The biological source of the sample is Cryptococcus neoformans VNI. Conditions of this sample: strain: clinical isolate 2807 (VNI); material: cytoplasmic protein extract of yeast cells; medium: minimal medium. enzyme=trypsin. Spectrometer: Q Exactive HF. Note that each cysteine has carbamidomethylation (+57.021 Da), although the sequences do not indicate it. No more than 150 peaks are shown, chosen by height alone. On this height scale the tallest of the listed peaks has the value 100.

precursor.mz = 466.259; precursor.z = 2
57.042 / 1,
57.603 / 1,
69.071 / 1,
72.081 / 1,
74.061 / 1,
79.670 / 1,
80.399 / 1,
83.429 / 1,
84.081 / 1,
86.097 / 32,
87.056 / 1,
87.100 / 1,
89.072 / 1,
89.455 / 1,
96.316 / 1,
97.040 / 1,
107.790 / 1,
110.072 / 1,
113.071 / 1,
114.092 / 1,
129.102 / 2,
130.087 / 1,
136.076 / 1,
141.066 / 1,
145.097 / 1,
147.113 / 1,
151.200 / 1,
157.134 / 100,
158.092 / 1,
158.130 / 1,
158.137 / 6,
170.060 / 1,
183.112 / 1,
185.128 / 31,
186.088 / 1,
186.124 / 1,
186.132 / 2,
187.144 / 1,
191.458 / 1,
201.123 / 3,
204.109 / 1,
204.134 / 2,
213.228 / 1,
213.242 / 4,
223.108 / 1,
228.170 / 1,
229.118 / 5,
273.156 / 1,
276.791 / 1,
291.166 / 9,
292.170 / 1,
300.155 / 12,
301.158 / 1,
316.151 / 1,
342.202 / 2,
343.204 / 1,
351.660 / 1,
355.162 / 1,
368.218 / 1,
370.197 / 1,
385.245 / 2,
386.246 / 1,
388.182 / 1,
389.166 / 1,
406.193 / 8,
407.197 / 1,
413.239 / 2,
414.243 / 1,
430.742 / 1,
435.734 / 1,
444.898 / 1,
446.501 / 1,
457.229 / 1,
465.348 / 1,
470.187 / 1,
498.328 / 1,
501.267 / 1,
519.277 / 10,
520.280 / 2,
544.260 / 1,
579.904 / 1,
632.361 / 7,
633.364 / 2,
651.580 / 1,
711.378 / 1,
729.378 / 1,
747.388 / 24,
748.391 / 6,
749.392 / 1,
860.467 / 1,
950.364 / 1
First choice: AIDLLDSGK [0.99]
PTMs: none | Formula: C40H70N10O15 | Calculated mass: 930.5022 Da | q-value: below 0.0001 | Protein's organism: Cryptococcus neoformans | Measured neutral mass: 930.503 Da
Marked peaks: [(84.081, "immonium K-NH3"), (86.097, "immonium L/I"), (87.100, "immonium L/I M+1"), (129.102, "y1-H2O"), (130.087, "y1-NH3"), (147.113, "y1"), (157.134, "a2"), (158.137, "a2 M+1"), (185.128, "b2"), (186.124, "y2-H2O"), (186.132, "b2 M+1"), (201.123, "ID-CO internal"), (204.134, "y2"), (229.118, "ID internal"), (273.156, "y3-H2O"), (291.166, "y3"), (292.170, "y3 M+1"), (300.155, "b3"), (301.158, "b3 M+1"), (316.151, "LDS internal"), (342.202, "IDL internal"), (343.204, "IDL internal M+1"), (385.245, "a4"), (386.246, "a4 M+1"), (388.182, "y4-H2O"), (389.166, "y4-NH3"), (406.193, "y4"), (407.197, "y4 M+1"), (413.239, "b4"), (414.243, "b4 M+1"), (430.742, "y8++"), (457.229, "DLLD internal"), (501.267, "y5-H2O"), (519.277, "y5"), (520.280, "y5 M+1"), (632.361, "y6"), (633.364, "y6 M+1"), (729.378, "y7-H2O"), (747.388, "y7"), (748.391, "y7 M+1"), (749.392, "y7 M+2"), (860.467, "y8")]